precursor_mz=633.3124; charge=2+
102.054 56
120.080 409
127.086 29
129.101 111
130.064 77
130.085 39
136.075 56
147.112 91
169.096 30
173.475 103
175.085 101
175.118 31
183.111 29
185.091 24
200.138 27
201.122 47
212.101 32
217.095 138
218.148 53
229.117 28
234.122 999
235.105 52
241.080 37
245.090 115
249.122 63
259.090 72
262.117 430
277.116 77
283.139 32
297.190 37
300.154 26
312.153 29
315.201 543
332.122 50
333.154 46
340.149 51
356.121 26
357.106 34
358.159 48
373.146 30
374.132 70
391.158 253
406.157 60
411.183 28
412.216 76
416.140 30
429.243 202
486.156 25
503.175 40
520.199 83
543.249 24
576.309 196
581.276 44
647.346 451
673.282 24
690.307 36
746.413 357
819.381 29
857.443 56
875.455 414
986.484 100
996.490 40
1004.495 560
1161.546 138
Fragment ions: 147.112 is y1 +K | 218.148 is y2 +A | 315.201 is y3 +P | 429.243 is y4 +N | 576.309 is y5 +F | 647.346 is y6 +A | 746.413 is y7 +V | 875.455 is y8 +E | 1004.495 is y9 +E | 262.117 is b2 +NF | 391.158 is b3 +E | 520.199 is b4 +E | 690.307 is b6 +VA | 129.101 is y1-H2O | 130.085 is y1-NH3 | 200.138 is y2-H2O | 201.122 is y2-NH3 | 297.190 is y3-H2O | 412.216 is y4-NH3 | 857.443 is y8-H2O | 986.484 is y9-H2O | 245.090 is b2-NH3 | 373.146 is b3-H2O | 374.132 is b3-NH3 | 503.175 is b4-NH3 | 673.282 is b6-NH3 | 234.122 is a2 | 169.096 is internal PA | 212.101 is internal NP | 229.117 is internal EV | 241.080 is internal EE-H2O | 249.122 is internal FE-CO | 259.090 is internal EE | 277.116 is internal FE | 283.139 is internal NPA | 300.154 is internal EVA | 333.154 is internal AFN | 340.149 is internal EEV-H2O | 358.159 is internal EEV | 406.157 is internal FEE | 102.054 is immonium E | 120.080 is immonium F
Possible identities:
#1 NFEEVAFNPAK (prob. 99%)
Intensity explained: 85%; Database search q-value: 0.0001; Order not fixed by the main ion series: N1-F2

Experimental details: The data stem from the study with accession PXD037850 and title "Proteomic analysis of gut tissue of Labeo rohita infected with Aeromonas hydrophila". Species of origin: Labeo rohita. The sample: material: intestine tissue; treatment: vehicle (PBS injection); time: 48 hours post infection. The protease used was trypsin. Instrument: Orbitrap Fusion (fragmentation by HCD).